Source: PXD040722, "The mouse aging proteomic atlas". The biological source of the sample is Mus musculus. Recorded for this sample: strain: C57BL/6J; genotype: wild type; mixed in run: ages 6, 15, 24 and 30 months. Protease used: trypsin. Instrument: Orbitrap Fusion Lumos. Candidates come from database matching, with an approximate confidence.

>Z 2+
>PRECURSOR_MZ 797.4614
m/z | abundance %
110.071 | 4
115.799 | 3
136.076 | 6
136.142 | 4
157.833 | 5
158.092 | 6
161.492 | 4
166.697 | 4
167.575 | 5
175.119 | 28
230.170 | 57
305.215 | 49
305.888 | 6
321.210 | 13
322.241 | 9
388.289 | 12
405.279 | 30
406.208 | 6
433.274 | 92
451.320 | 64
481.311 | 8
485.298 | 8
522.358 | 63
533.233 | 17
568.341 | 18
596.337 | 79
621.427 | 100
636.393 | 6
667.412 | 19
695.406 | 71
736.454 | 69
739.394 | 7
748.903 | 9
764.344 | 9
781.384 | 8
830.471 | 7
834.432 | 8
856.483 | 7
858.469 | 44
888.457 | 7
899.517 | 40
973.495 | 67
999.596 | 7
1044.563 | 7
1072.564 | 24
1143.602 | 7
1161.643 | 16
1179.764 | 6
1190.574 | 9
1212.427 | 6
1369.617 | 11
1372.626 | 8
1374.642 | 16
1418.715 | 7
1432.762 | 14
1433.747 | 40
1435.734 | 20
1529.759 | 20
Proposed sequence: (tmtpro)-QYVYN(deam)VAK(tmtpro) [99%]
Formula: C62[13C]14H118N12[15N]4O20 | Theoretical neutral mass: 1592.9059 Da | Bonds covered: 7 of 7 | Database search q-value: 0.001 | Precursor neutral mass: 1592.908 Da | Order not shown by the fragments: none
Assigned peaks:
Y immonium	136.076
whole tag	305.215
a1	405.279
b1	433.274
y1	451.320
y2	522.358
a2	568.341
b2	596.337
y3	621.427
a3	667.412
b3	695.406
y4	736.454
a4	830.471
b4	858.469
y5	899.517
b5	973.495
a6	1044.563
b6	1072.564
b7	1143.602
y7	1161.643